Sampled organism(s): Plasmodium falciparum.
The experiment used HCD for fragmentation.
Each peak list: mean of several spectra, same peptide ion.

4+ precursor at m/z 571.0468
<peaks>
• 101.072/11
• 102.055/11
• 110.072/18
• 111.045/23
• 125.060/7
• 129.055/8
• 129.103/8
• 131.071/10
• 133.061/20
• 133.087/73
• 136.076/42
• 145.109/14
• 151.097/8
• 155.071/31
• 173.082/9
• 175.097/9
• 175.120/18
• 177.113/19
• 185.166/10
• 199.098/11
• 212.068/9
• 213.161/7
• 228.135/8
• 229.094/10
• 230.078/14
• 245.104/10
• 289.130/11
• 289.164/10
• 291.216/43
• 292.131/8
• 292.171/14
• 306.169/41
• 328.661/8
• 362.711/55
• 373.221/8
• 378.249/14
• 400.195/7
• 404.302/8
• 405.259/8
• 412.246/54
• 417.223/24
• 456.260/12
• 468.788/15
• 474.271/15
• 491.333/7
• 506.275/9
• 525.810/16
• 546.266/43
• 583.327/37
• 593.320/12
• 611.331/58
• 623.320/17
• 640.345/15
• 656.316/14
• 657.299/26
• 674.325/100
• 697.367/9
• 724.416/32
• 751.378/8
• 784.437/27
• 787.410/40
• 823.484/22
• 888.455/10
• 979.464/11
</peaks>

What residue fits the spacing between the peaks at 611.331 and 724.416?
Observed 113.085, residue mass 113.084, matched to leucine or isoleucine (L/I).

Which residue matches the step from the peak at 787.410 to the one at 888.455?
Peak-to-peak difference 101.045; matches threonine (T), residue mass 101.048.

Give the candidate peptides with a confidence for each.
[iTRAQ4plex]-DITHIVINDNNTLQEQNR - 99%

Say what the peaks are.
* 101.072 = imm(Q)
* 102.055 = imm(E)
* 110.072 = imm(H)
* 145.109 = tag ion
* 175.120 = y1
* 185.166 = internal IV-CO
* 213.161 = internal IV
* 228.135 = internal IN
* 229.094 = internal NN
* 230.078 = internal ND
* 289.164 = y2
* 306.169 = b4++
* 328.661 = y5-H2O++
* 362.711 = b5++
* 373.221 = b2
* 400.195 = y3-NH3
* 412.246 = b6++
* 417.223 = y3
* 456.260 = b3-H2O
* 468.788 = b7++
* 474.271 = b3
* 506.275 = y17++++
* 525.810 = b8++
* 546.266 = y4
* 583.327 = b9++
* 593.320 = b4-H2O
* 611.331 = b4
* 640.345 = b10++
* 656.316 = y5-H2O
* 657.299 = y5-NH3
* 674.325 = y5
* 697.367 = b11++
* 724.416 = b5
* 787.410 = y6
* 823.484 = b6
* 888.455 = y7